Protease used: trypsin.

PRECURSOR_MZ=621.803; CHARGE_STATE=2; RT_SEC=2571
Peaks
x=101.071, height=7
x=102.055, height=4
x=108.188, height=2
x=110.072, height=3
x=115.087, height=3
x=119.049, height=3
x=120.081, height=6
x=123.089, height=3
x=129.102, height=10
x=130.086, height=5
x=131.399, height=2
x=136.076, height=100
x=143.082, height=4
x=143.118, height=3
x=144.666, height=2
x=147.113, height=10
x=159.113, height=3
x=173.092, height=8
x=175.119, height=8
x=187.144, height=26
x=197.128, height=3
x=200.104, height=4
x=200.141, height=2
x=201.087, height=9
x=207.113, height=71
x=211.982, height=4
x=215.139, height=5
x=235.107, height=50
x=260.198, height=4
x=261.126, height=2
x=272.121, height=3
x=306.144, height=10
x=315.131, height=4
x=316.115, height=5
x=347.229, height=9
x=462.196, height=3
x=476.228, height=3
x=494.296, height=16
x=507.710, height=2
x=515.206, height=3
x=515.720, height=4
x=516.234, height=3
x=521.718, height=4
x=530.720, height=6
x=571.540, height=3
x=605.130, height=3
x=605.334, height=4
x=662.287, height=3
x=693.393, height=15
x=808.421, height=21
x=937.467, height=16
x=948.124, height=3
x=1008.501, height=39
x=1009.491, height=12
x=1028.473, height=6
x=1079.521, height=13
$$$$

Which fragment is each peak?
101.071 -> Imm-Q | 102.055 -> Imm-E | 115.087 -> int. AA-CO | 120.081 -> Imm-F | 129.102 -> y1-H2O | 130.086 -> y1-NH3 | 136.076 -> Imm-Y | 143.082 -> int. AA | 147.113 -> y1 | 173.092 -> int. AE-CO | 200.104 -> int. AQ | 201.087 -> int. AE | 207.113 -> a2 | 235.107 -> b2 | 260.198 -> y2 | 306.144 -> b3 | 315.131 -> int. DAQ | 316.115 -> int. AED | 347.229 -> y3 | 462.196 -> int. DAQF | 494.296 -> y4 | 605.334 -> y5-NH3 | 693.393 -> y6 | 808.421 -> y7 | 937.467 -> y8 | 1008.501 -> y9

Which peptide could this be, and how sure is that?
YAAEDAQFSIK [0.99]